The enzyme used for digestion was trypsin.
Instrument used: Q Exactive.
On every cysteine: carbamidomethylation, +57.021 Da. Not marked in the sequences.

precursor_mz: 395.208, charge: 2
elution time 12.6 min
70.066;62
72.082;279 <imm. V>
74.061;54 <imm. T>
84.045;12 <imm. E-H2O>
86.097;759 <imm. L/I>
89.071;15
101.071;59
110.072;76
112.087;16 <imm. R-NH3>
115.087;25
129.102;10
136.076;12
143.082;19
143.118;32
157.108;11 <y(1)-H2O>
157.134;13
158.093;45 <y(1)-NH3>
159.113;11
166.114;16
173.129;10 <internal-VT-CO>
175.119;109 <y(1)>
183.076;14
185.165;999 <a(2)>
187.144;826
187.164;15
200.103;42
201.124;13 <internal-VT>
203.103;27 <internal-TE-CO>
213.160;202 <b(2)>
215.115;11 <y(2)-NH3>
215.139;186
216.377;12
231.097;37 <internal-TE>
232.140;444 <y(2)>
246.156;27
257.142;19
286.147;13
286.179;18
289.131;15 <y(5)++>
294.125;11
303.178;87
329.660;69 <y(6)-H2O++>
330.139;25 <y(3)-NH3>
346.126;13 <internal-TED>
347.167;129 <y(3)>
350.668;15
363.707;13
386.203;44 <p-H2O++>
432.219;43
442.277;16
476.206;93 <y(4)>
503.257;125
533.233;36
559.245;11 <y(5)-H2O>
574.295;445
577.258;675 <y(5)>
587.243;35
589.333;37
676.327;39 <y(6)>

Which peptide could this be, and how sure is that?
- LVTEDGR: 0.99
Likely co-fragmented peptide: TLAAEGAR, 2+, precursor 394.72. Ions: 215.139 is b(2), 246.156 is y(2), 303.178 is y(3), 432.219 is y(4), 503.257 is y(5), 574.295 is y(6)